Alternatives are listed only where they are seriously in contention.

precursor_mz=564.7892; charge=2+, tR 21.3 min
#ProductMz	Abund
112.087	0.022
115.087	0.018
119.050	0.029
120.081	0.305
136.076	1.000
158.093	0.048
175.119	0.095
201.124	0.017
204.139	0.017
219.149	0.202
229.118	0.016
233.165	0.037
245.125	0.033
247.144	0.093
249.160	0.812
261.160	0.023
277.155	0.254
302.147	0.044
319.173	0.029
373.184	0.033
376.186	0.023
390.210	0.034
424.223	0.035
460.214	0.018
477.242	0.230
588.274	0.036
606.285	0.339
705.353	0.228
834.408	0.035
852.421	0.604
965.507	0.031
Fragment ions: y1 +R = 175.119; y3 +GS = 319.173; y4 +A = 390.210; y5 +S = 477.242; y6 +E = 606.285; y7 +V = 705.353; y8 +F = 852.421; y9 +I = 965.507; b2 +YI = 277.155; b3 +F = 424.223; y1-NH3 = 158.093; y2-NH3 = 245.125; y3-NH3 = 302.147; y4-NH3 = 373.184; y5-NH3 = 460.214; y6-H2O = 588.274; y8-H2O = 834.408; a2 = 249.160; internal VE-CO = 201.124; internal FV-CO = 219.149; internal VE = 229.118; internal IF-CO = 233.165; internal FV = 247.144; internal IF = 261.160; internal FVE = 376.186; Imm-R-NH3 = 112.087; Imm-F = 120.081; Imm-Y = 136.076
Interpretation: YIFVESAGSR (confidence 0.99)
Elemental formula: C51H77N13O16
Mass error: +2.4 ppm
Bonds covered: 8 of 9
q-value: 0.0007
Protein match: Collagen alpha-3(VI) chain (COL6A3, A0A5F5PTP6)
Position in protein: 1032-1041
Protein's organism: Equus caballus
Neutral mass: 1127.564 Da

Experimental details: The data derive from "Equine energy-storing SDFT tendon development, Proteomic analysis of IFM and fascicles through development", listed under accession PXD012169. Biological source: Equus caballus. The sample: material: superficial digital flexor tendon interfascicular matrix; time: 1-2 years. Digested with trypsin. The instrument was Q Exactive.